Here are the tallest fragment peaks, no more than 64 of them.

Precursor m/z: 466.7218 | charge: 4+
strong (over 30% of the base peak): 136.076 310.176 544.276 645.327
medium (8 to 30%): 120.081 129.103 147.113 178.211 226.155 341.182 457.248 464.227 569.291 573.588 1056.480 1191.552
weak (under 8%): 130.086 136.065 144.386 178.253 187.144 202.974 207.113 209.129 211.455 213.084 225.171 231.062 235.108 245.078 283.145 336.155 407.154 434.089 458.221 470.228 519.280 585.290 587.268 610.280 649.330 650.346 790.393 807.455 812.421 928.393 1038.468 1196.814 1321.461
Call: KPN[+0.9840]EVKDDEYTSFYK - 0.99
Modified residues: deamidation on N3 | Formula: C84H122N18O30 | Mass error: +0.4 ppm | Matched intensity: 80% | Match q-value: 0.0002 | Source protein: Endoplasmin (LOC113506484, A0A7E5WWA9) | Neutral mass: 1862.858 Da
Interpreted peaks: immonium F at 120.081 | y1-H2O+ at 129.103 | y1-NH3+ at 130.086 | immonium Y at 136.076 | y1+ at 147.113 | internal SF-CO at 207.113 | b2-NH3+ at 209.129 | b2+ at 226.155 | internal DD at 231.062 | internal SF at 235.108 | internal N[+0.9840]E at 245.078 | y2+ at 310.176 | internal TSF at 336.155 | b3+ at 341.182 | y3+ at 457.248 | b8++ at 464.227 | b4+ at 470.228 | y4+ at 544.276 | b5+ at 569.291 | b10++ at 610.280 | y5+ at 645.327 | y6-H2O+ at 790.393 | b7+ at 812.421 | b9-H2O+ at 1038.468 | b9+ at 1056.480

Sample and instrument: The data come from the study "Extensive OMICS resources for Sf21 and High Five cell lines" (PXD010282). Organisms in this study: Spodoptera frugiperda and Trichoplusia ni. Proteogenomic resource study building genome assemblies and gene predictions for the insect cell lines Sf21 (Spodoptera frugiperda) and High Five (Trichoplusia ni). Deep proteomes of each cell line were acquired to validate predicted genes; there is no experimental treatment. The sample: strain: High Five; material: cells; extract: tryptic peptides, high pH reversed-phase prefractionated; method: MaxQuant Andromeda peak list, HCD FTMS. Digestion of the proteins employed trypsin. Fragment m/z values are singly charged equivalents where a charge could be assigned, and as recorded otherwise.